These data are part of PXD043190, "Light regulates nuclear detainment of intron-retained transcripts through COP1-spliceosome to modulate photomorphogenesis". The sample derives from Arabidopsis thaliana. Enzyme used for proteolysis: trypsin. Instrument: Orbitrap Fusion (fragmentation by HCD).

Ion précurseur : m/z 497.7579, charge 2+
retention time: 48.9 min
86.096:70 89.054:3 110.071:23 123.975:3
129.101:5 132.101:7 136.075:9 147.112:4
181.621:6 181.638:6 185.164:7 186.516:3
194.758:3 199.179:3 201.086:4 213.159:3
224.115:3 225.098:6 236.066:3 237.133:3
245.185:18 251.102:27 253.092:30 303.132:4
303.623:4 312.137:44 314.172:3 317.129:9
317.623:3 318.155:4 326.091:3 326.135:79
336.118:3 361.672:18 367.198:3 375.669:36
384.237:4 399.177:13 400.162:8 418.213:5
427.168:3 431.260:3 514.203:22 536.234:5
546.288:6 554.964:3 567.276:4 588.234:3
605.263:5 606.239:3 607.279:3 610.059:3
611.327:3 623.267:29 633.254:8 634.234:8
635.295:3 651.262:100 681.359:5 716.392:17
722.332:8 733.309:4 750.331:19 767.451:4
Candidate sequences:
1) DHFNHVIL - high, 98%
Mass error: -2.0 ppm
Explained intensity: 68%
Backbone bonds with an ion: 6 of 7
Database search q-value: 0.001
Measured neutral mass: 993.501 Da
Specificity: one end was not made by the enzyme
Labelled peaks: b5 at 651.26 | b5^2 at 326.14 | immonium L/I at 86.10 | b6^2 at 375.67 | b2 at 253.09 | a5 at 623.27 | immonium H at 110.07 | b4 at 514.20 | b6 at 750.33 | y2 at 245.19 | internal HFN at 399.18 | b5-H2O^2 at 317.13 | b3 at 400.16 | a6 at 722.33 | b5-NH3 at 634.23 | b5-H2O at 633.25 | y1 at 132.10 | internal VI-CO at 185.16 | a2 at 225.10 | internal HFNH at 536.23 | b6-NH3 at 733.31 | internal HV at 237.13 | b5-NH3^2 at 317.62 | internal VI at 213.16